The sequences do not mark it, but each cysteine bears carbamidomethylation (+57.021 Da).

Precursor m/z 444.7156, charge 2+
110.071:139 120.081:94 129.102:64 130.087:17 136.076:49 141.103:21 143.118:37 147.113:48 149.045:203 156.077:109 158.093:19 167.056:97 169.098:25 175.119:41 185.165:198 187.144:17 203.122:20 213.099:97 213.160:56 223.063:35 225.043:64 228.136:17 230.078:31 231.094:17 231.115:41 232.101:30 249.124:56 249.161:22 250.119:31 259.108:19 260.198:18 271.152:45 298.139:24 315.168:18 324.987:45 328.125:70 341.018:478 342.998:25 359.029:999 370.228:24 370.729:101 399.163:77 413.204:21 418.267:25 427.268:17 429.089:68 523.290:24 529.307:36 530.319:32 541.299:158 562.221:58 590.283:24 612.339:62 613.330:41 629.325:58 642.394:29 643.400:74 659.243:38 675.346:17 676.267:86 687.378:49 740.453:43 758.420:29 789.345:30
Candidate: VLNYADGH
Posterior probability: 0.99
Chemical formula: C39H57N11O13
Calculated mass: 887.4137 Da
Precursor error: +3.3 ppm
Matched intensity: 21%
Bond coverage: 6 of 7
From protein: Dehydrogenase/reductase SDR family member 11 (dhrs11b.2, F1QDB3)
Residues: 152-159
Termini: one end was not made by the enzyme
Order taken from the database: V1-L2
Fragment ions:
m/z 185.17: a2
m/z 110.07: Imm-H
m/z 156.08: y1
m/z 213.10: y2
m/z 676.27: y6
m/z 399.16: y4
m/z 328.13: y3
m/z 562.22: y5
m/z 213.16: b2
m/z 136.08: Imm-Y
m/z 659.24: y6-17

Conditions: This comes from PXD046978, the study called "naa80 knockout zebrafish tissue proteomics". Sample origin: Danio rerio. Tissue lysis in NP-40 buffer, reduction/alkylation, protein aggregation capture on magnetic beads, trypsin/LysC digestion, C18 desalting; nanoLC 50 cm C18, 195 min gradient, Orbitrap Exploris 480 DDA Top15 HCD. Sample conditions: material: gut; genotype: wild type. The proteins underwent trypsin digestion. Fragmentation: HCD; instrument: Orbitrap Exploris 480.